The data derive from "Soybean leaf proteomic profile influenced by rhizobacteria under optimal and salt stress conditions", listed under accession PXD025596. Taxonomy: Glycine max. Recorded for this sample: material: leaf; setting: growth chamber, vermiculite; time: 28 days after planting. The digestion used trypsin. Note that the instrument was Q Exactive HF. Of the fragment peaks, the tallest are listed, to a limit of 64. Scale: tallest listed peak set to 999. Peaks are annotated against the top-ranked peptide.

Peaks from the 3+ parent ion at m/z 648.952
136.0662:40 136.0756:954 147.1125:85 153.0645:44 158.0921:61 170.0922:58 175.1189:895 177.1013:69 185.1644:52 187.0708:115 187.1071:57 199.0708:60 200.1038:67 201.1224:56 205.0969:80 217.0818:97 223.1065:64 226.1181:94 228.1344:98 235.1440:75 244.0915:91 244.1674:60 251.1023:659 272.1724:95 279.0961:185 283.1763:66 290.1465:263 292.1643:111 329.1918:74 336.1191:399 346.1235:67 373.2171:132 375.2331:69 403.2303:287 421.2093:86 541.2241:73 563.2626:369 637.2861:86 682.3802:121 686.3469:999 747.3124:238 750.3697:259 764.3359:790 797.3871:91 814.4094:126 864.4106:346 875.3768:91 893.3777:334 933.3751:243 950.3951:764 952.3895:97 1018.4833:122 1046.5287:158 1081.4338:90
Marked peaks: y1 +R at 175.1189, y2 +D at 290.1465, y3 +I at 403.2303, y4 +C[Carbamidomethyl] at 563.2626, y6 +NS at 764.3359, y7 +E at 893.3777, y8 +G at 950.3951, y9 +M at 1081.4338, y9²⁺ at 541.2241, b2 +YK at 292.1643, b3 +E at 421.2093, b5 +SE at 637.2861, b6 +L at 750.3697, b7 +N at 864.4106, y1-NH3 at 158.0921, y6-NH3 at 747.3124, y7-H2O at 875.3768, y8-NH3 at 933.3751, internal GE at 187.0708, internal ES-H2O at 199.0708, internal ES at 217.0818, internal LN at 228.1344, internal EN at 244.0915, internal ESE at 346.1235, imm. Y at 136.0756
Best match: YKESELNMGENSC[Carbamidomethyl]IDR
Assignment confidence: confident
Close rivals: -
Elemental formula: C78H125N23O31S2
Explained intensity: 62%
Residues whose order the peaks leave open: Y1-K2, S4-E5, N11-S12